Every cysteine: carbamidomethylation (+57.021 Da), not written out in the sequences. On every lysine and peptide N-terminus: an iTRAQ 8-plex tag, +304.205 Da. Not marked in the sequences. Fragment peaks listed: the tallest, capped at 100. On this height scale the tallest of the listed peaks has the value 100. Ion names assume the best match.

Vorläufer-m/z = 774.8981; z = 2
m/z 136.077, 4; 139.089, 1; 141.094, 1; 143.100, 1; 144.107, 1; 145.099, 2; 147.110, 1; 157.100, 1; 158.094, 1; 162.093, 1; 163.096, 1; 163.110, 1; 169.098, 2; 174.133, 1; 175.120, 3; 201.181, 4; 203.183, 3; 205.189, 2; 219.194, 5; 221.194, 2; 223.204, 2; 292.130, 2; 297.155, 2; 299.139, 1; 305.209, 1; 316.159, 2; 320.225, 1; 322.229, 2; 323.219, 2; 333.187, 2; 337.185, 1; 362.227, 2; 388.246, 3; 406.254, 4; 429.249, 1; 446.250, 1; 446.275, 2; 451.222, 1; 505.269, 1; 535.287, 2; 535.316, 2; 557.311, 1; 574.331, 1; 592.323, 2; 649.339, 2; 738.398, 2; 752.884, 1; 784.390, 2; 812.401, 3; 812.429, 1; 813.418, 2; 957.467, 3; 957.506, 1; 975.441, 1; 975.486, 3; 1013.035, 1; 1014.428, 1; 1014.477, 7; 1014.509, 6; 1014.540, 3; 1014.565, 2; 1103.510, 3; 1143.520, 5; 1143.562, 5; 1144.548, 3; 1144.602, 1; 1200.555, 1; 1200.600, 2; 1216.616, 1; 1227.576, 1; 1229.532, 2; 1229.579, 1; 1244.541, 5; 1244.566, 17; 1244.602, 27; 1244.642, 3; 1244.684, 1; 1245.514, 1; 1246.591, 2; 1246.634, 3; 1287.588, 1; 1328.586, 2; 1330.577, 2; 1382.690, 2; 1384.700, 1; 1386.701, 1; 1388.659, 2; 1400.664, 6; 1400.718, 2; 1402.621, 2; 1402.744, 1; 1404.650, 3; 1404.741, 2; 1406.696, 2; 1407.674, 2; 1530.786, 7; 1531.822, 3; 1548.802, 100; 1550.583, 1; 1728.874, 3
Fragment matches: Imm-Y at 136.077; y1-NH3 at 158.094; y1 at 175.120; y3-NH3 at 316.159; y3 at 333.187; b1 at 406.254; y4-NH3 at 429.249; y4 at 446.275; y5-NH3 at 557.311; y5 at 574.331; b3 at 592.323; b4 at 649.339; b5 at 812.401; y8 at 957.467; b6 at 975.486; y9 at 1014.509; b7 at 1103.510; y10 at 1143.562; b8 at 1216.616; prec at 1548.802
Candidate: TEGGYYQITGR (high, 90%)
Chemical formula: C61[13C]7H105N18[15N]O22 | Precursor mass error: -4.5 ppm | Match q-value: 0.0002 | From protein: Acetyl-coenzyme A synthetase (ACSS1, A0ABI7VY41) | Neutral mass: 1547.782 Da | Order taken from the database: T9-G10

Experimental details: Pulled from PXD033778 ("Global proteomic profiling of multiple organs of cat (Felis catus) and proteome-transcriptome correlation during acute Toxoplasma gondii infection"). The specimen is from Felis catus. Recorded for this sample: time: 7 days post-infection. The peptides result from digestion with trypsin. Tandem mass spectra were obtained on TripleTOF 5600.